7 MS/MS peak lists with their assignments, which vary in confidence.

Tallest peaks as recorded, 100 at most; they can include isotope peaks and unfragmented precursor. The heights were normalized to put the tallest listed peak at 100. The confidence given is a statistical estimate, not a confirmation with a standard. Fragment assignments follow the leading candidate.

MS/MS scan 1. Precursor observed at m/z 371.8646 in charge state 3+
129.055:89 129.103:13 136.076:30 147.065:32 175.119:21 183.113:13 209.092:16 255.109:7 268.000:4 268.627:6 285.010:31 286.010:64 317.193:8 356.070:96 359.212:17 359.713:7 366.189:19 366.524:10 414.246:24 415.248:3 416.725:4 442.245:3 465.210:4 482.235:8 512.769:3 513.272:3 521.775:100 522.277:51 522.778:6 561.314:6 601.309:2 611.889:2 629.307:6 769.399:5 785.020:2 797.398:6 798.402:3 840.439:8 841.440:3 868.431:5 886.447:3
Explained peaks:
* 175.119 = y_1
* 268.627 = b_5-NH3 2+
* 317.193 = y_3
* 359.212 = y_6 2+
* 359.713 = y_6 2+ M+1
* 366.189 = precursor-NH3 3+
* 366.524 = precursor-NH3 3+ M+1
* 414.246 = y_4
* 415.248 = y_4 M+1
* 416.725 = y_7 2+
* 482.235 = internal-Q(-17.03)VDR
* 512.769 = y_9-H2O 2+
* 513.272 = y_9-H2O 2+ M+1
* 521.775 = y_9 2+
* 522.277 = y_9 2+ M+1
* 522.778 = y_9 2+ M+2
* 561.314 = y_5
* 769.399 = a_7
* 797.398 = b_7
* 798.402 = b_7 M+1
* 840.439 = a_8
* 841.440 = a_8 M+1
* 868.431 = b_8
Proposed sequence: AQ(-17.03)VDRFPAAR
Conf.: 75%

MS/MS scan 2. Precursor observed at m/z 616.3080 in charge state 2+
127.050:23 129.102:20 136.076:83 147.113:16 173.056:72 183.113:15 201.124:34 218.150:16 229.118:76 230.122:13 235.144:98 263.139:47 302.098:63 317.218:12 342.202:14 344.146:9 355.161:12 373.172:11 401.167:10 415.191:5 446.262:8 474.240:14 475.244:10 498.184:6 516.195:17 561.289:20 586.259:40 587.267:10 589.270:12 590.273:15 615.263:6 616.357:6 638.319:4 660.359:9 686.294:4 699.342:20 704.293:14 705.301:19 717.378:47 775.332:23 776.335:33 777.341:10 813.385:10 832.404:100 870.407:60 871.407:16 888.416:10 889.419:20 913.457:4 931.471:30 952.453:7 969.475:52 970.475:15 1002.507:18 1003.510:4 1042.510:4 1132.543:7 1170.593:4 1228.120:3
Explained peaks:
* 129.102 = y_1-H2O
* 136.076 = imm(Y)
* 147.113 = y_1
* 235.144 = a_2
* 263.139 = b_2
* 415.191 = y_4
* 586.259 = y_6
* 587.267 = y_6 M+1
* 699.342 = y_7
* 813.385 = y_8
* 870.407 = y_9
* 871.407 = y_9 M+1
* 913.457 = b_9-H2O
* 931.471 = b_9
* 952.453 = y_10-NH3
* 969.475 = y_10
* 970.475 = y_10 M+1
* 1132.543 = y_11
Proposed sequence: VYVGNLGNNGN(-17.03)K
Conf.: 30%
Not ruled out: VYVGNLGNN(-17.03)GNK (30%); VYVGNLGN(-17.03)NGNK (15%)
Positional isomers that this scan does not fully resolve.

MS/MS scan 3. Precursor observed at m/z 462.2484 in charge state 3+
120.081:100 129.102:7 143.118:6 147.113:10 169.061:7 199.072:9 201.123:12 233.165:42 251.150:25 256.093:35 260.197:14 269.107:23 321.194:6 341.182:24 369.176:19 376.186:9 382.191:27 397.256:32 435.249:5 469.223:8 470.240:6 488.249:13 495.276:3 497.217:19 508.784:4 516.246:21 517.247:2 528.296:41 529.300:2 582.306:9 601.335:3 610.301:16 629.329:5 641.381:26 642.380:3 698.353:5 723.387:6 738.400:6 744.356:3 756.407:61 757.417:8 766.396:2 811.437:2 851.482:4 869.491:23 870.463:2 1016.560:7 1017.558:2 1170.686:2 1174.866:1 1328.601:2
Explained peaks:
* 120.081 = imm(F)
* 129.102 = y_1-H2O
* 147.113 = y_1
* 199.072 = b_2
* 251.150 = internal-HL
* 256.093 = b_3
* 260.197 = y_2
* 269.107 = internal-MH
* 321.194 = y_5 2+
* 341.182 = a_4
* 369.176 = b_4
* 376.186 = internal-FLD
* 382.191 = internal-LMH
* 397.256 = y_3
* 435.249 = y_7 2+
* 488.249 = a_5
* 495.276 = internal-LMHL
* 497.217 = internal-DLMH
* 508.784 = y_8 2+
* 516.246 = b_5
* 517.247 = b_5 M+1
* 528.296 = y_4
* 529.300 = y_4 M+1
* 601.335 = a_6
* 629.329 = b_6
* 641.381 = y_5
* 642.380 = y_5 M+1
* 738.400 = y_6-H2O
* 744.356 = b_7
* 756.407 = y_6
* 757.417 = y_6 M+1
* 851.482 = y_7-H2O
* 869.491 = y_7
* 1016.560 = y_8
* 1017.558 = y_8 M+1
Proposed sequence: DT(-18.01)GIFLDLMHLK
Conf.: 45%
Not ruled out: D(-18.01)TGIFLDLMHLK (40%)
Positional isomers that this scan does not fully resolve.

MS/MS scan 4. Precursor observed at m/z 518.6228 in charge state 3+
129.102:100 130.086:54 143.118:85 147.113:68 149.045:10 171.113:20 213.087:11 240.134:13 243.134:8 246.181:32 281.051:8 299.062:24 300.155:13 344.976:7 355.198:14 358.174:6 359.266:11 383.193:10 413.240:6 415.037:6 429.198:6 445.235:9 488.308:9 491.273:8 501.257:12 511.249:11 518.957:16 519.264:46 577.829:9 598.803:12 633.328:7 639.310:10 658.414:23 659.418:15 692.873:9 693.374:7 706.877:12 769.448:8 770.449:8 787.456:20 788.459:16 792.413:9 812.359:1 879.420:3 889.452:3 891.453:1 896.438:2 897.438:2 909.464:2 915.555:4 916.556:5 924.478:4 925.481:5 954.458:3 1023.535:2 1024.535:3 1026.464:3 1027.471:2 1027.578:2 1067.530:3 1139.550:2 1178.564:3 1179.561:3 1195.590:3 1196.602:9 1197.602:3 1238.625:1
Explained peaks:
* 129.102 = y_1-H2O
* 130.086 = y_1-NH3
* 143.118 = a_2
* 147.113 = y_1
* 171.113 = b_2
* 213.087 = internal-T(-18.01)E
* 243.134 = internal-LE
* 246.181 = y_2
* 300.155 = internal-EGL
* 355.198 = a_4
* 359.266 = y_3
* 383.193 = b_4
* 413.240 = internal-GLEI
* 429.198 = internal-EGLE
* 488.308 = y_4
* 511.249 = b_5
* 577.829 = y_10-NH3 2+
* 639.310 = b_6
* 658.414 = y_6
* 659.418 = y_6 M+1
* 769.448 = y_7-H2O
* 787.456 = y_7
* 788.459 = y_7 M+1
* 879.420 = b_8-NH3
* 915.555 = y_8
* 1178.564 = b_11-NH3
* 1179.561 = b_11-NH3 M+1
* 1195.590 = b_11
Proposed sequence: GIT(-18.01)EQQKEGLEIVK
Conf.: 55%
Not ruled out: GITE(-18.01)QQKEGLEIVK (35%)
Positional isomers that this scan does not fully resolve.

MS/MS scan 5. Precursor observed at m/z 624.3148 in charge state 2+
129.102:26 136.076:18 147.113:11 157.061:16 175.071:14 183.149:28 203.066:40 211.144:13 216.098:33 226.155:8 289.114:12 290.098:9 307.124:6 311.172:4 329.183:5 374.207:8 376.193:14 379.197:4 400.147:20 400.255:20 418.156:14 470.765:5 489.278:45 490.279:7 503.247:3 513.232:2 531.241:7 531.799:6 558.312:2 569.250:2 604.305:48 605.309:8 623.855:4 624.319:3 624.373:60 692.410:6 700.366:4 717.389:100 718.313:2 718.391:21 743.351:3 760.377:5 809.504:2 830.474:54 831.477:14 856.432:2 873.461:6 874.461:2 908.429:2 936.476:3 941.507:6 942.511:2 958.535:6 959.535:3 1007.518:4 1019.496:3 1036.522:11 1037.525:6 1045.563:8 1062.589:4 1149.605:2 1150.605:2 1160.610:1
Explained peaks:
* 175.071 = a_2
* 203.066 = b_2
* 216.098 = internal-SQ
* 290.098 = b_3
* 311.172 = internal-SQI-H2O
* 329.183 = internal-SQI
* 376.193 = y_3
* 400.147 = b_4-H2O
* 418.156 = b_4
* 470.765 = y_8-H2O 2+
* 489.278 = y_4
* 490.279 = y_4 M+1
* 503.247 = a_5
* 513.232 = b_5-H2O
* 531.241 = b_5
* 604.305 = y_5
* 605.309 = y_5 M+1
* 624.319 = precursor 2+
* 700.366 = y_6-NH3
* 717.389 = y_6
* 718.391 = y_6 M+1
* 830.474 = y_7
* 831.477 = y_7 M+1
* 941.507 = y_8-NH3
* 942.511 = y_8-NH3 M+1
* 958.535 = y_8
* 959.535 = y_8 M+1
* 1045.563 = y_9
Proposed sequence: SDSQILDLSNR
Conf.: 99%

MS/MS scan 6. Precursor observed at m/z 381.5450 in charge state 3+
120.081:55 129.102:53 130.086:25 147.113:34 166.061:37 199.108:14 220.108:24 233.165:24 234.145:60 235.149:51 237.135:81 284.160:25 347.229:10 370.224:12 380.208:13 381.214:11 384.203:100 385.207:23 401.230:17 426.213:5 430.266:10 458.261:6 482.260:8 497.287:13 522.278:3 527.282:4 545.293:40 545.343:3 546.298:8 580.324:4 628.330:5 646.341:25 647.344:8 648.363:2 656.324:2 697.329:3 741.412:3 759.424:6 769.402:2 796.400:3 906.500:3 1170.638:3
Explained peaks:
* 120.081 = imm(F)
* 129.102 = y_1-H2O
* 130.086 = y_1-NH3
* 147.113 = y_1
* 234.145 = y_2
* 237.135 = b_2
* 284.160 = internal-T(-18.01)LS
* 347.229 = y_3
* 384.203 = b_3
* 385.207 = b_3 M+1
* 430.266 = y_4
* 497.287 = b_4
* 522.278 = y_9 2+
* 527.282 = y_5-H2O
* 545.293 = y_5
* 546.298 = y_5 M+1
* 580.324 = b_5-H2O
* 628.330 = y_6-H2O
* 646.341 = y_6
* 647.344 = y_6 M+1
* 741.412 = y_7-H2O
* 759.424 = y_7
* 796.400 = b_7
* 906.500 = y_8
Proposed sequence: VHFITDT(-18.01)LSK
Conf.: 75%
Not ruled out: VHFITD(-18.01)TLSK (15%)
Positional isomers that this scan does not fully resolve.

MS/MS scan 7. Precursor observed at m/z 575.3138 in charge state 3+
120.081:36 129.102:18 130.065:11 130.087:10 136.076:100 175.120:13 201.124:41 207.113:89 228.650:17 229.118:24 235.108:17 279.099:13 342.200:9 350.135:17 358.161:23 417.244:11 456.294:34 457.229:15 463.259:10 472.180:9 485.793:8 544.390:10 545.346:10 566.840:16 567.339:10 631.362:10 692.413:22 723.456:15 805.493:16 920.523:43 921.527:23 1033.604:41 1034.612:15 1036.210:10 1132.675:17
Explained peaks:
* 120.081 = imm(F)
* 136.076 = imm(Y)
* 175.120 = y_1
* 201.124 = internal-DL-CO
* 207.113 = a_2
* 229.118 = internal-DL
* 235.108 = b_2
* 279.099 = internal-YD
* 342.200 = internal-LEV
* 350.135 = b_3
* 358.161 = internal-DLE
* 417.244 = y_3
* 457.229 = internal-DLEV
* 545.346 = y_4
* 566.840 = y_9 2+
* 567.339 = y_9 2+ M+1
* 631.362 = y_10 2+
* 692.413 = y_5
* 805.493 = y_6
* 920.523 = y_7
* 921.527 = y_7 M+1
* 1033.604 = y_8
* 1034.612 = y_8 M+1
* 1132.675 = y_9
Proposed sequence: AYDLEVIDIFKIER
Conf.: 99%

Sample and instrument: The biological source of the sample is Homo sapiens. The sample: strain: MDA-MB-231; material: cell lysate; extract: RNA pull-down with biotinylated antisense probe, on-bead tryptic digest. Cleavage enzyme: trypsin. Tandem mass spectra were obtained on Orbitrap Exploris 480 by means of HCD fragmentation.